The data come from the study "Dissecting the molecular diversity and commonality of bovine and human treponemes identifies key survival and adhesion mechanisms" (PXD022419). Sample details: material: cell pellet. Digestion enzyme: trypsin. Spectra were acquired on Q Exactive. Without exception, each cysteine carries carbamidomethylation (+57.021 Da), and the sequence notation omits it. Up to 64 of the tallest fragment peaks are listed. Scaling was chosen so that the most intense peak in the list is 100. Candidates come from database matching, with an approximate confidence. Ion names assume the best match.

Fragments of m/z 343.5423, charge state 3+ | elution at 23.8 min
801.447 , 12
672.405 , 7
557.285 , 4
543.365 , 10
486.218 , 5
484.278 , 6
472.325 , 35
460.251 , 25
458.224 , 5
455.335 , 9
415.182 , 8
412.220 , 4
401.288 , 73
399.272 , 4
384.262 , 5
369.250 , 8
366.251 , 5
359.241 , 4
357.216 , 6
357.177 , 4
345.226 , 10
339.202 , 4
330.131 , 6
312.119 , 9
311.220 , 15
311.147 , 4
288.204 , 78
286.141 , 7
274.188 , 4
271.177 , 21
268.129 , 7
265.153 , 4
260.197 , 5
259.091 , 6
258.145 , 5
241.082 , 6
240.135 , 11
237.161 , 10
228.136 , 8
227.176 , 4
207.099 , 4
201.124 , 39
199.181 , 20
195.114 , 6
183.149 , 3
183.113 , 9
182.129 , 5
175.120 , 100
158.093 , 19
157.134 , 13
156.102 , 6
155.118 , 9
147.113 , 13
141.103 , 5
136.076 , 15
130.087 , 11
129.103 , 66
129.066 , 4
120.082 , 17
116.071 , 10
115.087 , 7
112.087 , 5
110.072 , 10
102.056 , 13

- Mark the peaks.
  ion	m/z
y1 +R	175.120
y2 +I	288.204
y3 +L	401.288
y4 +A	472.325
y5 +A	543.365
y6 +E	672.405
y7 +E	801.447
b3 +VKE	357.216
y1-NH3	158.093
y2-NH3	271.177
y3-NH3	384.262
b3-H2O	339.202
LI-CO internal	199.181
LI internal	227.176
KE-H2O internal	240.135
EE-H2O internal	241.082
KE internal	258.145
EE internal	259.091
EEA-H2O internal	312.119
EEA internal	330.131
AALI internal	369.250
KEEA internal	458.224
immonium E	102.056
immonium R-NH3	112.087

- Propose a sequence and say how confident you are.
  VKEEAALIR, probability 0.99

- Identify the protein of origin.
  Helicase HerA-like C-terminal domain-containing protein (HMPREF9195_00326, A0AA87NRK9, Treponema medium), residues 448 to 456.